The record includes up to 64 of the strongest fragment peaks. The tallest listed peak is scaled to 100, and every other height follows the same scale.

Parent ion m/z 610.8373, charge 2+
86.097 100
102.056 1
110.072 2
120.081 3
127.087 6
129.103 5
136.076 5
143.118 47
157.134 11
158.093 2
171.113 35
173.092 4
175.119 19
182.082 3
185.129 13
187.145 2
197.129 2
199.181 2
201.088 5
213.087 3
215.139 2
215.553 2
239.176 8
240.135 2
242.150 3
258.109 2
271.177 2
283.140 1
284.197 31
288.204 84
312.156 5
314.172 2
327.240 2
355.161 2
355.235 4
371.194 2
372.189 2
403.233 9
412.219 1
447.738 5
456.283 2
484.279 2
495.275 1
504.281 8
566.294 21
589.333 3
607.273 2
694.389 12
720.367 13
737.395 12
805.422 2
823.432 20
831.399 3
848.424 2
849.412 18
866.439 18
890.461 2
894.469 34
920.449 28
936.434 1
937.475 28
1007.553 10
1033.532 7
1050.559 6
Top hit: not identified
Observed mass: 1219.660 Da

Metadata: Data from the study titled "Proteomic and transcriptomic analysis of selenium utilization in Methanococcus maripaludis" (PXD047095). The sample material stems from Methanococcus maripaludis. The study asks which genes and proteins of the methanogenic archaeon Methanococcus maripaludis respond to selenium supply. Five replicate cultures grown with selenite (culture 0) were serially passaged eight times in selenium-free medium (cultures 1 to 8), and the proteome and transcriptome of selenium-adequate and selenium-depleted cells were compared. Selenium sources and putative transporter mutants were further tested with a reporter strain. Cell pellets lysed in urea/thiourea, reduced with DTT, alkylated with iodoacetamide, trypsin digested, ZipTip C18 desalted; nanoLC on Acclaim PepMap C18 with label-free DDA on a Q Exactive HF via NanoMate. Experimental condition: strain: JJ (DSM 2067); genome: CP026606; material: cells; medium: McSe medium. The protein sample was treated with trypsin for digestion. The experiment used HCD for fragmentation.